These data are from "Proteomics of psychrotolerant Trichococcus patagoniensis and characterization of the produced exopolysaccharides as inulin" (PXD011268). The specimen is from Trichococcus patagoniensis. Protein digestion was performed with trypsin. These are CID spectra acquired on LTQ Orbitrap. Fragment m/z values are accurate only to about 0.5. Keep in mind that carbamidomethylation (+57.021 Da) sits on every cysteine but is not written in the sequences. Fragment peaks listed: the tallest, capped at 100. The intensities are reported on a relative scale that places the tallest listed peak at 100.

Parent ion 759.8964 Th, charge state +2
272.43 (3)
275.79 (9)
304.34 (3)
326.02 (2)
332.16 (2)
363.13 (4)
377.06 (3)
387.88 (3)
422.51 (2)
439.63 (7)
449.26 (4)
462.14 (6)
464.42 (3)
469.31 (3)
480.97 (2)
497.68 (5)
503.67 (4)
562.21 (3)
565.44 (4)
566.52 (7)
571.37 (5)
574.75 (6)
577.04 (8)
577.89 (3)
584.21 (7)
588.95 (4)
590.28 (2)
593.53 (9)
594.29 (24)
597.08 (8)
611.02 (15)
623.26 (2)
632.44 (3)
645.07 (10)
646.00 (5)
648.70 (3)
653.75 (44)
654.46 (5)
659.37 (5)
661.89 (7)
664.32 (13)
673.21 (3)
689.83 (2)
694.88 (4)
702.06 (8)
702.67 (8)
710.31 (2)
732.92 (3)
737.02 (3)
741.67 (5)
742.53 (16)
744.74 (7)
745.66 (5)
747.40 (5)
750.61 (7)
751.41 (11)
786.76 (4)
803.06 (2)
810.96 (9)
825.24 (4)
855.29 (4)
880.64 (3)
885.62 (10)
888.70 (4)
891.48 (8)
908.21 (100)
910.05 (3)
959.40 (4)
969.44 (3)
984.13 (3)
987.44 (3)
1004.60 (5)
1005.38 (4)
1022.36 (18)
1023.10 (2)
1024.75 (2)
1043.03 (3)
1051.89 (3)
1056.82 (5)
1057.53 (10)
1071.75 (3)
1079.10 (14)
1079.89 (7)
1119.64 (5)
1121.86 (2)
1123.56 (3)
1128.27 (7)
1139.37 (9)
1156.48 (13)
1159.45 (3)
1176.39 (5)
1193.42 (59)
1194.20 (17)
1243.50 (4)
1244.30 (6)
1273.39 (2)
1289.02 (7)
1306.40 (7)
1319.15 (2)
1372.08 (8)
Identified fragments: 275.79 -> y(2), 326.02 -> b(3), 363.13 -> y(3), 462.14 -> y(4), 577.04 -> y(5), 577.89 -> y(5) iso1, 594.29 -> b(6)-NH3, 611.02 -> b(6), 653.75 -> y(12)++, 664.32 -> y(6), 810.96 -> y(7), 855.29 -> b(8), 908.21 -> y(8), 1022.36 -> y(9), 1057.53 -> b(10), 1079.10 -> y(10), 1139.37 -> b(11)-NH3, 1156.48 -> b(11), 1193.42 -> y(11), 1243.50 -> b(12), 1306.40 -> y(12)
Top hit: VLINGNPFSDVSEK
Match probability: 99%
Alternative assignments: none
Mods: none; Formula: C67H107N17O23; Calculated monoisotopic mass: 1517.7726 Da; Matched intensity: 50%; Bonds covered: 11 of 13; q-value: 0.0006; Protein match: Putative hemin import ATP-binding protein HrtA (C8U37_1077, A0A2T5ILH9); Species: Trichococcus patagoniensis; Observed mass: 1517.778 Da; Residues the ladder does not order: V1-L2, E13-K14